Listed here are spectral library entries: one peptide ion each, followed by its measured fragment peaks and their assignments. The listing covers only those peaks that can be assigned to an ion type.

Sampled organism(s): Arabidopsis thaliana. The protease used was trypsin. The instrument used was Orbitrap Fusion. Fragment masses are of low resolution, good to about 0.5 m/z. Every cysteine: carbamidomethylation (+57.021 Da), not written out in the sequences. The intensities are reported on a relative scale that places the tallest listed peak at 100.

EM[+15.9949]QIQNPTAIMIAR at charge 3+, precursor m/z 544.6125
175.10	23	y1
259.05	23	b2-H2O
359.26	25	y3
387.10	37	b3-H2O
405.18	20	b3
490.30	65	y4
491.32	14	y4 isotope
500.21	30	b4-H2O
603.36	55	y5
604.45	18	y5 isotope
674.42	100	y6
675.46	29	y6 isotope
760.37	24	b6
775.47	37	y7
776.53	18	y7 isotope
854.48	26	y8-H2O
872.54	42	y8
Conf.: high

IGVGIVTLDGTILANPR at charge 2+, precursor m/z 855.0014
299.23	37	a4
327.13	100	b4
412.29	56	a5
440.32	45	b5
570.37	40	y5
841.48	34	y8
956.51	43	y9
1069.58	45	y10
1170.67	94	y11
1171.67	53	y11 isotope
1269.77	73	y12
Conf.: high

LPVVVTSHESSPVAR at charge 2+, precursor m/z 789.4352
211.19	22	b2
310.23	23	b3
409.26	25	b4
442.45	16	y4
485.44	14	y9++
508.47	16	b5
609.36	15	b6
634.82	16	y12++
733.01	57	y14++
745.48	26	y7
780.65	21	precursor-H2O++
805.47	15	a8
882.54	25	y8
969.59	54	y9
970.58	25	y9 isotope
1070.49	100	y10
1071.47	47	y10 isotope
1169.59	86	y11
1170.54	34	y11 isotope
1268.72	45	y12
1269.80	28	y12 isotope
1367.71	17	y13
1368.80	18	y13 isotope
Conf.: high

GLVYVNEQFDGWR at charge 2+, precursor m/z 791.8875
136.11	15	imm(Y)
142.97	8	a2
171.08	15	b2
175.10	10	y1
270.15	34	b3
418.26	40	y3
419.16	10	y3 isotope
433.17	10	b4
533.28	10	y4
680.42	16	y5
808.34	23	y6
809.37	13	y6 isotope
919.42	7	y7-H2O
937.52	21	y7
938.47	8	y7 isotope
1034.49	12	y8-NH3
1051.43	100	y8
1052.46	44	y8 isotope
1150.50	55	y9
1151.59	32	y9 isotope
1313.55	52	y10
1314.55	31	y10 isotope
Conf.: high